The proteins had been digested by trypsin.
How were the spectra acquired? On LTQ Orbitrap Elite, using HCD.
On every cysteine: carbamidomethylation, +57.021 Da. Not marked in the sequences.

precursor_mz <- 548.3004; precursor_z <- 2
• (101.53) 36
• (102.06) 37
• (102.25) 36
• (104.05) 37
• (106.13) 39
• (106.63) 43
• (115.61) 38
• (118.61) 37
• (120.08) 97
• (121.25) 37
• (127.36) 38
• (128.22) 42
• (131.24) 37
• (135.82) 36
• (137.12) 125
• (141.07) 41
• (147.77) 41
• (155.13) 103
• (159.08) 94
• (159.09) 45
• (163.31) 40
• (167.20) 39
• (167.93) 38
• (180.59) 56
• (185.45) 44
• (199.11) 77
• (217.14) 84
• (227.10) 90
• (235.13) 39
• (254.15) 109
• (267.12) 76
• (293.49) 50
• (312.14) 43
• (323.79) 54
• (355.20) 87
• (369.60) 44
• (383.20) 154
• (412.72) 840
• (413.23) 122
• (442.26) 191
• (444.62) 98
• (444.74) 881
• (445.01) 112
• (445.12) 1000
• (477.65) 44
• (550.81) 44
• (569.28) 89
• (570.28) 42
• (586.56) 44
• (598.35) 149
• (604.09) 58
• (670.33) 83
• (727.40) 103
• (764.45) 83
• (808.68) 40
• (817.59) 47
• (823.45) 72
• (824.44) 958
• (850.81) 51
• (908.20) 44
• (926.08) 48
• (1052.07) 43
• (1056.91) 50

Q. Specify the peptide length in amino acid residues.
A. 10 amino acid residues.

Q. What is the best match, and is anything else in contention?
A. ASIPEGVWTK[Label:13C(6)15N(2)]
Est. probability: 99%

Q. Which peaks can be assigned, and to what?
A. y1+ = 155.13, y3+ = 442.26, y5+ = 598.35, y6+ = 727.40, y7+ = 824.44, y7++ = 412.72, b2+ = 159.08, y1-H2O+ = 137.12, y6-H2O++ = 355.20, b2-H2O+ = 141.07, b3-H2O+ = 254.15, immonium E = 102.06, immonium W = 159.09